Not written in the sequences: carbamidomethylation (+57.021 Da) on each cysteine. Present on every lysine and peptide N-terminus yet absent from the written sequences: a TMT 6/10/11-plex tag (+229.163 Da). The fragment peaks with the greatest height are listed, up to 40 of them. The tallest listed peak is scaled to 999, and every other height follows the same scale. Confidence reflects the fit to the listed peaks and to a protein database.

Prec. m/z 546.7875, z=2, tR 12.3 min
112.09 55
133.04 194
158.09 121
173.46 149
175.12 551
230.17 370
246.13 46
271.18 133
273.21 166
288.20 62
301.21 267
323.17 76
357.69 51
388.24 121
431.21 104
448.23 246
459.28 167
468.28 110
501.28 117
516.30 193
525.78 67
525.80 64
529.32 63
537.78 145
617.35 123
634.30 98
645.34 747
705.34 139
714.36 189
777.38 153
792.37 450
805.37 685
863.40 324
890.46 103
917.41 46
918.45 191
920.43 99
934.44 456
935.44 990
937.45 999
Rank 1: ASAGECLR (99%)
Monoisotopic mass: 1091.5596 Da; Precursor mass error: +0.7 ppm; Explained intensity: 59%; Species: Homo sapiens; Measured neutral mass: 1091.560 Da; Order taken from the database: none
Identified fragments:
112.09  imm. R-17
133.04  imm. C(cam)
158.09  y1-17
175.12  y1
230.17  tag ion
271.18  y2-17
273.21  a1
288.20  y2
301.21  b1
388.24  b2
431.21  y3-17
448.23  y3
459.28  b3
516.30  b4
537.78  p-18^2+
617.35  a5
634.30  y5
645.34  b5
705.34  y6
777.38  a6
792.37  y7
805.37  b6
890.46  a7
918.45  b7

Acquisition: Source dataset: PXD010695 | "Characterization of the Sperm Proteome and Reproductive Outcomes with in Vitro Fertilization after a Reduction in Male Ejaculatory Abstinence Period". The material is from Homo sapiens. Proteolysis was carried out with trypsin. MS instrument: Orbitrap Fusion | fragmentation: HCD.